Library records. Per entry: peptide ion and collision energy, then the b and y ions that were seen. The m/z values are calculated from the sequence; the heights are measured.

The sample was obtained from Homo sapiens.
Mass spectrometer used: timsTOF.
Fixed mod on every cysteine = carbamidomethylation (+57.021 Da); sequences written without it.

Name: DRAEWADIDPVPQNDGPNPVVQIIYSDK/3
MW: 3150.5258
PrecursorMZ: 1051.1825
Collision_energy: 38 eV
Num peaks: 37
349.172 30 y3
472.215 29 b4
512.235 68 y4
536.738 52 b9 2+
585.265 85 b10 2+
625.319 54 y5
634.799 36 b11 2+
658.294 17 b5
686.877 51 y12 2+
729.331 31 b6
738.403 33 y6
772.901 73 y14 2+
829.923 50 y15 2+
844.358 15 b7
861.890 25 b15 2+
866.462 24 y7
890.400 33 b16 2+
942.479 91 y17 2+
957.442 29 b8
965.530 22 y8
995.948 19 b18 2+
1040.539 31 y19 2+
1064.599 31 y9
1072.469 100 b9
1098.053 53 y20 2+
1143.543 43 b21 2+
1161.651 16 y10
1169.522 24 b10
1247.627 59 y23 2+
1264.114 32 b23 2+
1268.591 89 b11
1320.656 39 b24 2+
1340.666 58 y24 2+
1372.747 32 y12
1402.188 25 b25 2+
1544.796 23 y14
1658.838 15 y15

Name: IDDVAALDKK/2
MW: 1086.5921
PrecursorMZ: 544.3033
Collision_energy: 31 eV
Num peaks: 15
229.118 12 b2
275.208 20 y2
344.145 62 b3
390.235 23 y3
443.214 17 b4
503.319 32 y4
514.251 6 b5
574.356 45 y5
585.288 16 b6
645.393 100 y6
698.372 4 b7
744.461 32 y7
813.399 4 b8
859.488 49 y8
974.515 83 y9

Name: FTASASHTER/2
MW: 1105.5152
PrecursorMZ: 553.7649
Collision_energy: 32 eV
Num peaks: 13
249.123 50 b2
320.160 27 b3
405.209 33 y3
407.193 36 b4
478.230 18 b5
542.268 39 y4
565.262 31 b6
629.300 42 y5
700.337 100 y6
702.321 27 b7
787.369 46 y7
858.406 39 y8
959.454 36 y9

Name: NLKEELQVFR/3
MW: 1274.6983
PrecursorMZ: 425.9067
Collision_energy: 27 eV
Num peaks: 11
322.187 91 y2
421.256 84 y3
485.272 100 b4
549.314 68 y4
614.314 87 b5
662.398 67 y5
727.398 51 b6
791.441 28 y6
855.457 99 b7
920.484 42 y7
1048.579 43 y8

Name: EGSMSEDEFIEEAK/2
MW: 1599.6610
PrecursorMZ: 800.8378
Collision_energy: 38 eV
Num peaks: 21
218.150 38 y2
274.103 54 b3
347.193 83 y3
405.144 26 b4
476.235 75 y4
492.176 34 b5
589.319 55 y5
621.218 17 b6
736.245 26 b7
736.388 33 y6
865.288 23 b8
865.430 44 y7
980.457 33 y8
1012.356 18 b9
1109.500 30 y9
1125.440 49 b10
1196.532 100 y10
1254.483 24 b11
1327.572 33 y11
1383.526 33 b12
1471.626 24 y13

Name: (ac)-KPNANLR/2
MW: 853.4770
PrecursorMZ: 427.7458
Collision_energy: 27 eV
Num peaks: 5
382.208 34 b3
402.246 38 y3
453.246 20 b4
473.283 100 y4
684.379 22 y6

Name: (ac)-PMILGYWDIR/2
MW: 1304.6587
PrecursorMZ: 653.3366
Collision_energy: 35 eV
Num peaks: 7
271.111 70 b2
288.203 100 y2
384.195 78 b3
752.373 75 y5
809.394 67 y6
922.478 69 y7
1166.603 28 y9

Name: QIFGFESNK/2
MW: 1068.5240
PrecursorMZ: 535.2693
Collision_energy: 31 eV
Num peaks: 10
242.150 85 b2
261.156 52 y2
348.188 51 y3
477.230 74 y4
624.299 99 y5
681.320 100 y6
809.383 35 b7
828.389 75 y7
923.426 32 b8
941.473 80 y8

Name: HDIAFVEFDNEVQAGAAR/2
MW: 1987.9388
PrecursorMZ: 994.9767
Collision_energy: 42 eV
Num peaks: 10
437.214 100 b4
573.310 66 y6
683.351 44 b6
801.421 54 y8
915.464 76 y9
1030.491 67 y10
1177.560 75 y11
1306.602 56 y12
1405.671 85 y13
1544.702 52 b13